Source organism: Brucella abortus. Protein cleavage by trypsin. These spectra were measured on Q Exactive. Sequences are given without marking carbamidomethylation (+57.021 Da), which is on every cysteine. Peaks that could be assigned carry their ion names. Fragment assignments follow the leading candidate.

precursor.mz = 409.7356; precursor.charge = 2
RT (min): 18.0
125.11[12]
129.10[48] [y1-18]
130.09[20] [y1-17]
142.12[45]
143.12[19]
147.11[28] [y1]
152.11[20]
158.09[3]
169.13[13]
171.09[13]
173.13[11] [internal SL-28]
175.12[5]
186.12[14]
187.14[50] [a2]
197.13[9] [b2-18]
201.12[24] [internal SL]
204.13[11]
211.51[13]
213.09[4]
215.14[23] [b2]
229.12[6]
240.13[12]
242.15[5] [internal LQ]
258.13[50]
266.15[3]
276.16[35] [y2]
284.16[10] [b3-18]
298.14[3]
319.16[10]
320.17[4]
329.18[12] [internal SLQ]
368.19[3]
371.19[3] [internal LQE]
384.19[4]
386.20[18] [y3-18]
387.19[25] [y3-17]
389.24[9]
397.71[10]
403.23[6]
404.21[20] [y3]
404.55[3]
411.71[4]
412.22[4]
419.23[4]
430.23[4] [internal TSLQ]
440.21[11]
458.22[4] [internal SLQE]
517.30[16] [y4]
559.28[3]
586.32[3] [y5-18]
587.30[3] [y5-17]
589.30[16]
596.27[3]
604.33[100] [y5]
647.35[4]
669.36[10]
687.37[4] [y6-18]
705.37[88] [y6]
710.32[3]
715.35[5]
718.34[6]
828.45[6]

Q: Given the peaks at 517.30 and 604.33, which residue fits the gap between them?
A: Between the peaks lies a gap of 87.03, matching serine (S), for which the residue mass is 87.03.

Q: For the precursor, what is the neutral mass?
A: 817.457 Da, the result of (m/z minus 1.00728) times 2.

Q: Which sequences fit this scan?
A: LTSLQEK
Estimated probability: 99%

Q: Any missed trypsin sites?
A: None were missed.

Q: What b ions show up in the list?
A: b2.